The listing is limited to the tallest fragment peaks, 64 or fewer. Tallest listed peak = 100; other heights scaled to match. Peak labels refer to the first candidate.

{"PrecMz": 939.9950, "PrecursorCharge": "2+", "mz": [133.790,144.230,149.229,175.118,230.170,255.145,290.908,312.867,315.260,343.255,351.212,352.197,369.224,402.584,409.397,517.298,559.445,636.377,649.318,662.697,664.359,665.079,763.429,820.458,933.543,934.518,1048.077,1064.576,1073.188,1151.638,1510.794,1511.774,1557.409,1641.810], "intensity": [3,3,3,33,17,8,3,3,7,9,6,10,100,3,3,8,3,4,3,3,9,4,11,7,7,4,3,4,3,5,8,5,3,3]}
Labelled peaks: 369.224 y3+; 175.118 y1+; 230.170 intact tag; 763.429 b4+; 352.197 y3-NH3+; 343.255 b1+; 664.359 b3+; 1510.794 b11+; 517.298 b2+; 255.145 y2-NH3+; 820.458 b5+; 315.260 a1+; 933.543 b6+; 351.212 y3-H2O+; 1151.638 b8+; 636.377 a3+; 1064.576 b7+
Sequences that fit:
  [TMT6plex]-LC[Propionamide]FVGLMSMIDPPR, firm, 99%
Modified residues: a TMT 6/10/11-plex tag on the N-terminus and propionamide on C2; Chemical formula: C81[13C]4H140N19[15N]O21S3; Share of listed intensity explained: 82%; Backbone bonds with an ion: 10 of 13; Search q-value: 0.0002; Residues the ladder does not order: M9-D11

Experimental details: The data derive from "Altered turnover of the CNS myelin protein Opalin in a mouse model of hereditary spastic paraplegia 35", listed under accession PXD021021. Species sampled: Mus musculus. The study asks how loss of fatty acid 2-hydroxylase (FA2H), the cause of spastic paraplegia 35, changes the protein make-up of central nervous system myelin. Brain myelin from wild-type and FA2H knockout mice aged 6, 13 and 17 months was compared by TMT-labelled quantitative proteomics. Conditions of this sample: material: brain myelin; mixed conditions: wild type and FA2H knockout at 6, 13 and 17 months. The protease used was trypsin. What were the spectra measured on? LTQ Orbitrap Velos. These are deconvoluted peaks, so an ion of higher charge, the precursor included, can appear at its 1+ m/z.